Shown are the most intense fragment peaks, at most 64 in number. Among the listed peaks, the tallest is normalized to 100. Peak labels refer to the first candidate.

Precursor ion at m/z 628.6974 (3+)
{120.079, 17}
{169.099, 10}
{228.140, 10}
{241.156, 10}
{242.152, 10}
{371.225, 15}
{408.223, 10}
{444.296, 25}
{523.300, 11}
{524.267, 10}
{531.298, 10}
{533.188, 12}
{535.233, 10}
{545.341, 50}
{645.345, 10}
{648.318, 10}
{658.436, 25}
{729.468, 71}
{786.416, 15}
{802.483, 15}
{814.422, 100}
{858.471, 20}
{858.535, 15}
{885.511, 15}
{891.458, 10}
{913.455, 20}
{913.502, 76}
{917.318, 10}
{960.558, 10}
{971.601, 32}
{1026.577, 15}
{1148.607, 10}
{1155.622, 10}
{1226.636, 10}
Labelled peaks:
y4	444.296
y5	545.341
y6	658.436
y7	729.468
b7	814.422
b8	913.502
y9	971.601
b9	1026.577
b10	1155.622
b11	1226.636
First choice: ERQVVMAVLEALTGVLR, fairly high
Modifications: none | Mass error: +2.2 ppm | Protein: Importin-4 (IPO4, Q8TEX9) | Organism: Homo sapiens | Observed mass: 1883.070 Da | Residues the ladder does not order: E1-A7, G14-R17

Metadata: Sample species: Homo sapiens. The protein sample was treated with trypsin for digestion. Measured on TripleTOF 5600.